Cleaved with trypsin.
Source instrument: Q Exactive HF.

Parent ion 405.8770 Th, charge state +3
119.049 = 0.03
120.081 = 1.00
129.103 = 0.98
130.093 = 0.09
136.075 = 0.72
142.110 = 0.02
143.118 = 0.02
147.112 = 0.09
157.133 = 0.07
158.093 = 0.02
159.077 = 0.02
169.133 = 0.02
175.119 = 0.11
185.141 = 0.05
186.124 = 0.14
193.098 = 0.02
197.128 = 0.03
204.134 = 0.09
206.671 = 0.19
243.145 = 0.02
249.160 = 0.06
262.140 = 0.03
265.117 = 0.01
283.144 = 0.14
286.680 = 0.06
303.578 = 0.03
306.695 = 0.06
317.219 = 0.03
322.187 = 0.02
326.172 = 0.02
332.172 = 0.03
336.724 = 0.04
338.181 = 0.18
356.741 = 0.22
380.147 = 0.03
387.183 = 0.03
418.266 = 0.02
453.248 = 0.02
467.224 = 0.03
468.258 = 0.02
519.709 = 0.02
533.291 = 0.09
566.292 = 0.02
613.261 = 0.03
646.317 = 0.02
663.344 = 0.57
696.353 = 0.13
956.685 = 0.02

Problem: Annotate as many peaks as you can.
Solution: 175.119 -> y1 +R, 338.181 -> y2 +Y, 467.224 -> y3 +E, 566.292 -> y4 +V, 663.344 -> y5 +P, 332.172 -> y5++, 453.248 -> y8++ +GGK, 158.093 -> y1-NH3, 646.317 -> y5-NH3, 283.144 -> a2, 169.133 -> int. PV-CO, 186.124 -> int. GK, 197.128 -> int. PV, 243.145 -> int. GGK, 326.172 -> int. PVE, 120.081 -> F immonium, 136.075 -> Y immonium

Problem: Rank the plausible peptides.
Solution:
#1 FYGGKPVEYR - 0.99

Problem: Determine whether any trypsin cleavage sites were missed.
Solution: None were missed.